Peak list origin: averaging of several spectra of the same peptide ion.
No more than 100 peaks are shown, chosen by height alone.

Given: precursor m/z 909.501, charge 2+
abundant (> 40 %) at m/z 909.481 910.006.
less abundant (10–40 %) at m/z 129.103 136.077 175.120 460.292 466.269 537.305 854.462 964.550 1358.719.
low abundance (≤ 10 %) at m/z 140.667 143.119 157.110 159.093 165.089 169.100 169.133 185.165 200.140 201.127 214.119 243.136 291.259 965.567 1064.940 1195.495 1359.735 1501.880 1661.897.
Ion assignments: immonium Y at 136.077, y1-18 at 157.110, y1 at 175.120, y4 at 460.292, b7 at 854.462, y8 at 964.550, y8 iso1 at 965.567, b11 at 1358.719, b11 iso1 at 1359.735, y13 at 1501.880, y14 at 1661.897
Putative IDs: {"RC(+57.02)PLVIDYLIDLATR": 0.90}
Chemical formula: C81H136N22O23S
Calculated mass: 1816.9869 Da
Intensity explained: 37%
From protein: Bifunctional protein PutA (putA, P09546)
Residues whose order the peaks leave open: P3-D7, Y8-D11, L12-T14

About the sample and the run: The sample was taken from Escherichia coli. Precursor fragmentation: HCD.